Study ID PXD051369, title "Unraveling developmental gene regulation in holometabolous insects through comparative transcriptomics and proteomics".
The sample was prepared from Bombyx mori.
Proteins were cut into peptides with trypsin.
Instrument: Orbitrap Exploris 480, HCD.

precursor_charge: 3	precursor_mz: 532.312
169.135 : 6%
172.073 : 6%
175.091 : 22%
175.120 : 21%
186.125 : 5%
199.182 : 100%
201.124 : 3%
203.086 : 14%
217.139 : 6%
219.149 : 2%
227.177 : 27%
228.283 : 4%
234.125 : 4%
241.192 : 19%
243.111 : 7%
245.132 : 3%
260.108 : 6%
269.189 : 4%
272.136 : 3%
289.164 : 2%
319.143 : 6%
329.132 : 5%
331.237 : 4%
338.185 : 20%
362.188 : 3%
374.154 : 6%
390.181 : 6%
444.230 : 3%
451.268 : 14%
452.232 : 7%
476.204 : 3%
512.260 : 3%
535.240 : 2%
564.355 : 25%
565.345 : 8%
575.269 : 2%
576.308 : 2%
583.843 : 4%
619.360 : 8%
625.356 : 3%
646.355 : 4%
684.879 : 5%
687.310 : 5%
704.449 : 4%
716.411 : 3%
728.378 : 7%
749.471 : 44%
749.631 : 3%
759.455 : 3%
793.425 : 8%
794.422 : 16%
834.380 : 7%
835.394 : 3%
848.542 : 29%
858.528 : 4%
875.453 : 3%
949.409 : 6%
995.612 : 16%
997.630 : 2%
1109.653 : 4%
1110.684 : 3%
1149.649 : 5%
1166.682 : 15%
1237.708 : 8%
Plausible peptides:
1. LIMAGNFVK[Carbamidomethyl]LIYR: 90%
Formula: C75H123N19O17S; Monoisotopic mass: 1593.9065 Da; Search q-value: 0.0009; Observed mass: 1593.914 Da; Order not fixed by the main ion series: none
Peak labels: 172.073 = int GN, 175.091 = int MA-CO, 175.120 = y1+, 199.182 = a2+, 203.086 = int MA, 217.139 = int IM-CO, 227.177 = b2+, 243.111 = int AGN, 245.132 = int IM, 260.108 = int MAG, 319.143 = int GNF, 338.185 = y2+, 374.154 = int MAGN, 390.181 = int AGNF, 451.268 = y3+, 564.355 = y4+, 583.843 = y9++, 619.360 = y10++, 684.879 = y11++, 749.471 = y5+, 848.542 = y6+, 995.612 = y7+, 1109.653 = y8+, 1149.649 = y9-NH3+, 1166.682 = y9+, 1237.708 = y10+